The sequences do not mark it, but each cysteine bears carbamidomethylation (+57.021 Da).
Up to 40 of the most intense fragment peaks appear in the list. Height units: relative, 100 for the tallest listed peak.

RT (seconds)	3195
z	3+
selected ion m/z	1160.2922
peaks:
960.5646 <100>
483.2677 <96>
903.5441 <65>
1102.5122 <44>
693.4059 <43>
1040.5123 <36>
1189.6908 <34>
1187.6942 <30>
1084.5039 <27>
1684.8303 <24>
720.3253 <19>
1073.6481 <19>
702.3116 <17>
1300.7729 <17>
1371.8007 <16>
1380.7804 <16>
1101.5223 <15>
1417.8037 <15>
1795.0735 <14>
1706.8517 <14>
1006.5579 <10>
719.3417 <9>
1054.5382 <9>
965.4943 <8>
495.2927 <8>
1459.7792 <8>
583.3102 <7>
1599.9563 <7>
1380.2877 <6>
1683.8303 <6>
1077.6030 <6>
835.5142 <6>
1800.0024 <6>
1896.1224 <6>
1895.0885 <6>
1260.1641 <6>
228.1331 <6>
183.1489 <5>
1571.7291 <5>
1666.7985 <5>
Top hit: GDFQ[+0.9840]IGTPEGVPLGSDIPVNLAINLGPLPLPPGGR, probability 75%
Neutral mass: 3477.855 Da
Peak labels:
ion	m/z
internal-NL	228.1331
y5	483.2677
internal-PVNLA	495.2927
internal-PLGSDI	583.3102
y7	693.4059
b7-18	702.3116
b7	720.3253
y9	903.5441
y10	960.5646
y11	1073.6481
b11-18	1084.5039
b11	1102.5122
y12	1187.6942
y13	1300.7729
y14	1371.8007
y28(2+)	1380.2877
y28(2+) iso1	1380.7804
b16	1571.7291
b17-18	1666.7985
b17	1684.8303
y18	1795.0735

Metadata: Origin (species): Ferrimicrobium acidiphilum DSM 19497. Sample conditions: strain: DSM 19497; material: cells. Protein cleavage by trypsin. Instrument: Orbitrap Fusion, HCD.